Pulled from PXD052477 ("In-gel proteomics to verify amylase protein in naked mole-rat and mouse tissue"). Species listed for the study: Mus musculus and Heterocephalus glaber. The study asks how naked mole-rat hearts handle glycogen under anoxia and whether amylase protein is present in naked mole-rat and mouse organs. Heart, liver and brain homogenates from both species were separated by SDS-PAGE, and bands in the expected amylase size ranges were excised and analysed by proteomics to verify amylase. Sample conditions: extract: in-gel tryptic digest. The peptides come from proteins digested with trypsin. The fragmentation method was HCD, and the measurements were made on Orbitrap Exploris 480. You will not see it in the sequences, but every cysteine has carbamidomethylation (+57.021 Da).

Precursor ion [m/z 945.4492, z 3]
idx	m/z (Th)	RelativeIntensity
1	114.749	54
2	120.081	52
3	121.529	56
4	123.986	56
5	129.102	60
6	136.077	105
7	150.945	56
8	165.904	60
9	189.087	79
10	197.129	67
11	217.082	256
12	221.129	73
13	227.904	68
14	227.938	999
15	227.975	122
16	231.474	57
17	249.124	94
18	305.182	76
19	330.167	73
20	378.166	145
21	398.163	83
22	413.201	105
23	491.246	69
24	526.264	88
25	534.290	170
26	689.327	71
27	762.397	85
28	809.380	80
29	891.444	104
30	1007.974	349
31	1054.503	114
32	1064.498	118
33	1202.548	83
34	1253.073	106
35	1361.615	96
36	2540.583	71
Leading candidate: SEITFELPDNAKQCFYEDITQGTK
Assignment confidence: 99%
Chemical formula: C124H188N30O44S
Calculated monoisotopic mass: 2833.3116 Da
Cleavages seen: 12 of 23
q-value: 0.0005
Cleavage: one end was not made by the enzyme
Marked peaks:
120.081: immonium F
129.102: y1-H2O
136.077: immonium Y
189.087: a2
217.082: b2
221.129: internal TF-CO
249.124: internal TF
305.182: y3
330.167: b3
378.166: internal TFE
413.201: b4-H2O
526.264: internal PDNAK
534.290: y5
689.327: b6-H2O
762.397: y7
809.380: y13++
891.444: y8
1007.974: y17++
1054.503: y9
1064.498: y18++
1202.548: y20++
1253.073: y21++
1361.615: y11